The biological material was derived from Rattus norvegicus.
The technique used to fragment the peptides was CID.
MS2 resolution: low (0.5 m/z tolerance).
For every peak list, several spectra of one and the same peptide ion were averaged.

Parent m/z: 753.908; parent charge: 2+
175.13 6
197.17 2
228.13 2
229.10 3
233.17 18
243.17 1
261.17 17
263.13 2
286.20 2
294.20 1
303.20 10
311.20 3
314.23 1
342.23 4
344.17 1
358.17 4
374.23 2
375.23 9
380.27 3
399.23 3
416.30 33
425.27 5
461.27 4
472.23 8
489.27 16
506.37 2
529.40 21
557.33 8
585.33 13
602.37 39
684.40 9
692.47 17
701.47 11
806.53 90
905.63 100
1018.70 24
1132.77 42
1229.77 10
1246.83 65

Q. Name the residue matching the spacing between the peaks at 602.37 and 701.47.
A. Gap: 99.10 | Match: valine (V) | Residue mass: 99.07

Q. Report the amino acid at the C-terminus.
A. Arginine, i.e. R.

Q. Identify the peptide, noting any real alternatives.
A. M[Oxidation]LNNLVNYILQR - firm, 99%

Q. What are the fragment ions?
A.
y1	175.13
y2	303.20
y3	416.30
y4	529.40
y5	692.47
y6	806.53
y7	905.63
y8	1018.70
y9	1132.77
y10	1246.83
b2	261.17
b3	375.23
b4	489.27
b5	602.37
b6	701.47
y2-17	286.20
y3-17	399.23
y10-17	1229.77
b2-18	243.17
b3-17	358.17
b4-17	472.23
b5-17	585.33
b6-17	684.40
a2	233.17
a4	461.27

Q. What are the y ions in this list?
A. y1, y2, y3, y4, y5, y6, y7, y8, y9 and y10.

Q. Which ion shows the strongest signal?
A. Peak m/z 905.63 -> y7: the last 7 residues (VNYILQR), charge 1+.